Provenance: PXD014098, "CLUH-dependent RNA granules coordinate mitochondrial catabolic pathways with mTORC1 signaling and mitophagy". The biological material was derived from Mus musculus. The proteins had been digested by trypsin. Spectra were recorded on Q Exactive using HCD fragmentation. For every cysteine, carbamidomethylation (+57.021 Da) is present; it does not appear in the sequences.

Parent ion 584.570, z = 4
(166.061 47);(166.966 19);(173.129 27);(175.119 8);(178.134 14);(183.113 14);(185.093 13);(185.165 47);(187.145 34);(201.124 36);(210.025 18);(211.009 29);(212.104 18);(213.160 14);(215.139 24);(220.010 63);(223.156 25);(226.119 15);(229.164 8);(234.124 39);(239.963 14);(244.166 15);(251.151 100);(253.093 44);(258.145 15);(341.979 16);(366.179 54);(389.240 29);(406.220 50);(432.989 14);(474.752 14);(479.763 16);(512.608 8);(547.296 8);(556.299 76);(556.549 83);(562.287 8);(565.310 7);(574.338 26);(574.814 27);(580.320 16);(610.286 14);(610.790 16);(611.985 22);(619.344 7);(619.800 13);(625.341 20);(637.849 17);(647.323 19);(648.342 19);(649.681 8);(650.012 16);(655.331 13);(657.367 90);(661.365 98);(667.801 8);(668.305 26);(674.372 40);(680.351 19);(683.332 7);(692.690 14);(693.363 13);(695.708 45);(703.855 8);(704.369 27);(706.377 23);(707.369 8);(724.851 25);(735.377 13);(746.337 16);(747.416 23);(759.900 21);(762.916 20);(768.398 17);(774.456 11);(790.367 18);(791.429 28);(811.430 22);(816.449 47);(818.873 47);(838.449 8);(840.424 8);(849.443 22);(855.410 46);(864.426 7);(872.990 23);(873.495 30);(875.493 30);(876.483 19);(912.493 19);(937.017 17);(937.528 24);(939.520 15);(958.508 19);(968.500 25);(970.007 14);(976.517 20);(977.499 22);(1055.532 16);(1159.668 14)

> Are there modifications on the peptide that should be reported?
No.

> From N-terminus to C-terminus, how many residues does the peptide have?
Number of residues: 20.

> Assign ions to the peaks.
389.240	y3
674.372	y6
811.430	y7
406.220	y7^2
474.752	y8^2
759.900	y13^2
816.449	y14^2
872.990	y15^2
937.017	y16^2
657.367	y17^3
695.708	y18^3
556.299	y19^4
251.151	b2
366.179	b3
704.369	b6
637.849	b11^2
762.916	b13^2
649.681	b17^3
258.145	y2-18
223.156	a2
580.320	parent-17^4
556.549	y19^4 13C
650.012	b17^3 13C
873.495	y15^2 13C

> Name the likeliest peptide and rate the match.
IHDPQLLTERALHHGIDLEK (near certain)